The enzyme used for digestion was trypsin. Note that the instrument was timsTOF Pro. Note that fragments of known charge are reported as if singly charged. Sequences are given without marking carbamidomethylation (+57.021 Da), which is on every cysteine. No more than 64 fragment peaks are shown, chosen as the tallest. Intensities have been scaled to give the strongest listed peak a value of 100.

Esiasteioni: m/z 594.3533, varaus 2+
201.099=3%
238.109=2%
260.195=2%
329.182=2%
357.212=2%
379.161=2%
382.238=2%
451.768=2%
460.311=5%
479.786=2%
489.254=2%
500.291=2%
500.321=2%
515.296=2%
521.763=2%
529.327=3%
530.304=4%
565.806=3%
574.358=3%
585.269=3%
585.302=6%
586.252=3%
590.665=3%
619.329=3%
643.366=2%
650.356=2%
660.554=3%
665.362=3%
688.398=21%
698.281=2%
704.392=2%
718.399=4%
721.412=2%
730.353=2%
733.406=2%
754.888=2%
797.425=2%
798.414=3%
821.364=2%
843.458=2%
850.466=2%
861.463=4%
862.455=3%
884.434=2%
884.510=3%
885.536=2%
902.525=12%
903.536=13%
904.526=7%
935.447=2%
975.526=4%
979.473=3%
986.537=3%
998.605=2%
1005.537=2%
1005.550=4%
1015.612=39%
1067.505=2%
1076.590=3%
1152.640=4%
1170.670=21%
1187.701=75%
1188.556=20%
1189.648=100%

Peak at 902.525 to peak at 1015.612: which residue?
The interval measures 113.087 and matches leucine or isoleucine (L/I), residue mass 113.084.

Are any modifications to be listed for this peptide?
Yes. Modification list: hydroxyisobutyrylation on K4.

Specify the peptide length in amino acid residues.
A total of 10 residues.

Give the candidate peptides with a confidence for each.
TALK[+86.0368]NNSIIK (good)

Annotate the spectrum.
mz,ion
260.195,y2
451.768,y7^2
460.311,y4
574.358,y5
688.398,y6
797.425,b7-18
884.510,y7-18
902.525,y7
1015.612,y8
1187.701,precursor